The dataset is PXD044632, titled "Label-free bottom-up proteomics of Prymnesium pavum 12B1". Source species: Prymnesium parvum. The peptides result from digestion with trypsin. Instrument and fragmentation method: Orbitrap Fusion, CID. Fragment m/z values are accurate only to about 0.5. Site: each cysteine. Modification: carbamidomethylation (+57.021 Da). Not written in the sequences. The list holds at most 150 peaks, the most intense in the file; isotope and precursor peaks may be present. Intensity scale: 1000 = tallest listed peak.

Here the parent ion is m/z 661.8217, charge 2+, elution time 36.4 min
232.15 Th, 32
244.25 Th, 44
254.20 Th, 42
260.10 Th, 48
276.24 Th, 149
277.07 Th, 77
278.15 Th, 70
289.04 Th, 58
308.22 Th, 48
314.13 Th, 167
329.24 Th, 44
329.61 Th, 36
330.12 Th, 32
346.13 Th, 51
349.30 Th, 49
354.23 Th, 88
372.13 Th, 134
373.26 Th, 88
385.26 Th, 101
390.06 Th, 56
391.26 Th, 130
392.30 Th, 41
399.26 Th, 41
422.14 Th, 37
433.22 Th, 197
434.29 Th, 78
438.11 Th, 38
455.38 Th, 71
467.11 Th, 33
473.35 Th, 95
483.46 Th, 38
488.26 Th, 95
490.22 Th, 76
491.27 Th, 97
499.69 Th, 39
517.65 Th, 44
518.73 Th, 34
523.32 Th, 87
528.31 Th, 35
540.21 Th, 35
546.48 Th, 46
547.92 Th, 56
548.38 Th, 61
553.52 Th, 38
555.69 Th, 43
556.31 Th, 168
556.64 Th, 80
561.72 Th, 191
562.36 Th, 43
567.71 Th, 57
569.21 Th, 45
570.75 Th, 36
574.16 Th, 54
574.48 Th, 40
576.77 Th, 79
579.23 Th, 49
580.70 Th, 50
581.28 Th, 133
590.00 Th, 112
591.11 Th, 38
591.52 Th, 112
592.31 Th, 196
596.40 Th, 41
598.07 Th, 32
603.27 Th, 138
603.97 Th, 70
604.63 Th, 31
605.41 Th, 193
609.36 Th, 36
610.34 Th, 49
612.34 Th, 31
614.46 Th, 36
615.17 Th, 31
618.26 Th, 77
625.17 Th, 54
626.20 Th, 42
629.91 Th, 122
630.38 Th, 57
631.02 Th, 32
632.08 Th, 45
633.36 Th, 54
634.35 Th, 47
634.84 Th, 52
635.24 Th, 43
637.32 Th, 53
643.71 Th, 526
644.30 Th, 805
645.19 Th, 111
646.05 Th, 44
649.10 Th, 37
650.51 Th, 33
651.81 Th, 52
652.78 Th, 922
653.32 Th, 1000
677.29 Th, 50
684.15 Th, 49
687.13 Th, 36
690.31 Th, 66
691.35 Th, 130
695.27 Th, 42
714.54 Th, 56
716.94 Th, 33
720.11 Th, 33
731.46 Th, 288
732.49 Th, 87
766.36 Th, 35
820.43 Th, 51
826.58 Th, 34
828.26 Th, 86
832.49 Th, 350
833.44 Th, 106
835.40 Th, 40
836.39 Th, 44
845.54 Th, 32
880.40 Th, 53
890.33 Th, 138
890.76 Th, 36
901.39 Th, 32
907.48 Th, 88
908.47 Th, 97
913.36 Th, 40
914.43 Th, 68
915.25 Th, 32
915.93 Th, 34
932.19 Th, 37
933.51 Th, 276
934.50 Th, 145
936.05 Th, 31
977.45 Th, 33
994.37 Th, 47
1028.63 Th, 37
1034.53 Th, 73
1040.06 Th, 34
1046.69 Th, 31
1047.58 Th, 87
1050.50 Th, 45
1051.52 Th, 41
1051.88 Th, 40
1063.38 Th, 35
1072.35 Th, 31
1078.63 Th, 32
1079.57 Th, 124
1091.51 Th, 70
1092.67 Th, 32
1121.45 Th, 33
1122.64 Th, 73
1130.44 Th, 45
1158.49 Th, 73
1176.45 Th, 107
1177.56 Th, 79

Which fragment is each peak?
y4 = 488.26 | y5 = 603.27 | y6 = 731.46 | y7 = 832.49 | y8 = 933.51 | y9 = 1034.53 | y11(2+) = 590.00 | b3 = 232.15 | b6 = 491.27 | b7 = 592.31 | b9 = 835.40 | b12 = 1176.45 | b5-H2O = 372.13 | prec-H2O(2+) = 653.32 | y6 isotope = 732.49 | y7 isotope = 833.44 | y8 isotope = 934.50 | b12 isotope = 1177.56

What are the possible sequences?
GSSGTTTQDDLIK
Assignment confidence: 0.99
Other candidates: none in contention

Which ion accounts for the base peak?
m/z 653.32 is identified as prec-H2O(2+), representing the whole peptide after loss of water.

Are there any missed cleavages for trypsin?
Count: 0.

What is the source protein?
Protein S-acyltransferase (AB1Y20_012686, A0AB34IKK0), residues 69 to 81.

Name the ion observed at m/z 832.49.
The peak at m/z 832.49 comes from y7, that is, the last 7 residues (TQDDLIK), charge 1+.